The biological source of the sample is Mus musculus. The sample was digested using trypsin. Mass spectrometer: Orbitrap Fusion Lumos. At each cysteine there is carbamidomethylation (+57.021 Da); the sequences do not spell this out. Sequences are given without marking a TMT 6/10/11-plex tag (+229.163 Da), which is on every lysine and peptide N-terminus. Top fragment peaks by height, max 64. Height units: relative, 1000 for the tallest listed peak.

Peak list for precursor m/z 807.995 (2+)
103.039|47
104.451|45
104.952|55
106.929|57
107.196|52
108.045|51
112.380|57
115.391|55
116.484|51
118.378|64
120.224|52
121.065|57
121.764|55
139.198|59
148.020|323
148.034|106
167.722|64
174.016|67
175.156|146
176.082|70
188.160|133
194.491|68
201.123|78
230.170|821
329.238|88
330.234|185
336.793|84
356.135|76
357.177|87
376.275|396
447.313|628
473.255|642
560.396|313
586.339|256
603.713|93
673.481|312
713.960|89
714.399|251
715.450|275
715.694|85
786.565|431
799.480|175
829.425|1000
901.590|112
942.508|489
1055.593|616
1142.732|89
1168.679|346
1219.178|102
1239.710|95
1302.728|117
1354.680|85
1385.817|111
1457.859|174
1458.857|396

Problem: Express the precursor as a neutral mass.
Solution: 1613.975 Da, i.e. (m/z − 1.00728) × 2.

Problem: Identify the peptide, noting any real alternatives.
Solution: QDLQDLLIAK
Confidence: very high, 99%

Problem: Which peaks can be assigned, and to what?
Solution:
m/z 829.43: b5
m/z 230.17: tag ion
m/z 473.26: b2
m/z 447.31: y2
m/z 1055.59: b7
m/z 942.51: b6
m/z 786.57: y5
m/z 376.28: y1
m/z 1168.68: b8
m/z 560.40: y3
m/z 673.48: y4
m/z 586.34: b3
m/z 714.40: b4
m/z 330.23: a1
m/z 799.48: p-NH3²⁺
m/z 901.59: y6
m/z 1239.71: b9
m/z 1142.73: y8
m/z 357.18: int DLQ